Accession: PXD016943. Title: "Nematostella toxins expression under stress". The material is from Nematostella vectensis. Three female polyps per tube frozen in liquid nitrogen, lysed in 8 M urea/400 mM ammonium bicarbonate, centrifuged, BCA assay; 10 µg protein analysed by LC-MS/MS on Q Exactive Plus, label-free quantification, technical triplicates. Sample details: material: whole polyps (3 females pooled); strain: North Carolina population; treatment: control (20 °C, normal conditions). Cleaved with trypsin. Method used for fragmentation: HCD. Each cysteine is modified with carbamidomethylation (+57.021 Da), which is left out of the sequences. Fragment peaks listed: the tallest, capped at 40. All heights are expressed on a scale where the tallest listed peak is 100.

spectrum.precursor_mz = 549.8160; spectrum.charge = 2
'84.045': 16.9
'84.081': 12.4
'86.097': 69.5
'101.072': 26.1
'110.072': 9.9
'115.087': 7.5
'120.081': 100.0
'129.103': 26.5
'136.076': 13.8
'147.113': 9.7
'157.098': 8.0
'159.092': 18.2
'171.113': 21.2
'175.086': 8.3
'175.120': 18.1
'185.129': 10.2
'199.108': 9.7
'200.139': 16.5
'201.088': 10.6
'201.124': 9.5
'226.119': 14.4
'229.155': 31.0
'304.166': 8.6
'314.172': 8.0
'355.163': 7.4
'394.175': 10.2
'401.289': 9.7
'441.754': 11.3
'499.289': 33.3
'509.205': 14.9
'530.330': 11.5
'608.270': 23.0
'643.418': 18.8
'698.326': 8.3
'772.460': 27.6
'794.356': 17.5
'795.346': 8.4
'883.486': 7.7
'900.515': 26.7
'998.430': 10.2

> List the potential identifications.
TPQELELLR 99%

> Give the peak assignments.
- y1+, 175.12
- y3+, 401.29
- y4+, 530.33
- y5+, 643.42
- y6+, 772.46
- y7+, 900.52
- y8++, 499.29
- b2+, 199.11
- y7-NH3+, 883.49
- y7-H2O++, 441.75
- a2+, 171.11
- internal PQE, 355.16
- E-H2O immonium, 84.05
- L/I immonium, 86.10
- Q immonium, 101.07
Probably mixed in: VGFWVDSCK [z=2] - y1+ 147.11, b2+ 157.10, b3+ 304.17, y3+ 394.18, y4+ 509.21, y5+ 608.27, y6+ 794.36